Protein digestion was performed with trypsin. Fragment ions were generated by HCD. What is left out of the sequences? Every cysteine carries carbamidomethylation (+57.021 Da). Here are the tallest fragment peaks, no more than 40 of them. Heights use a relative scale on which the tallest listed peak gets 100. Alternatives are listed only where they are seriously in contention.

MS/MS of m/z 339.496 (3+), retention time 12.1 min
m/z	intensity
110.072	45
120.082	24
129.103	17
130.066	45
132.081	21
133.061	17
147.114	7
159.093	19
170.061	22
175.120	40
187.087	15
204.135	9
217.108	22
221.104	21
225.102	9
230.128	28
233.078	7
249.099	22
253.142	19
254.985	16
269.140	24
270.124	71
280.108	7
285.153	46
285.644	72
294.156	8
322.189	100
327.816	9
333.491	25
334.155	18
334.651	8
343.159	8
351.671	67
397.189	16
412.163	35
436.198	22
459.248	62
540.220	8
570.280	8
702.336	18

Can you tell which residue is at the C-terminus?
It is arginine (R).

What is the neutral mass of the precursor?
1015.466 Da, calculated as (m/z − 1.00728) × 3.

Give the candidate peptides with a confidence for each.
QWDQHFR (99%)

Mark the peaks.
- 110.07: Imm-H
- 120.08: Imm-F
- 159.09: Imm-W
- 175.12: y1
- 230.13: y3^2
- 285.64: y4-NH3^2
- 294.16: y4^2
- 322.19: y2
- 333.49: prec-H2O^3
- 343.16: y5-NH3^2
- 351.67: y5^2
- 412.16: b3-H2O
- 436.20: y6-NH3^2
- 459.25: y3
- 540.22: b4-H2O
- 570.28: y4-NH3
- 702.34: y5

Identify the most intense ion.
That peak, m/z 322.189, is y2: the last 2 residues (FR), charge 1+.

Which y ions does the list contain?
y1, y2, y3, y4 and y5.

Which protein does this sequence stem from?
TNFAIP3-interacting protein 1 (TNIP1, Q15025), residues 319 to 325.

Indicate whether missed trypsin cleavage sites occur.
No missed sites.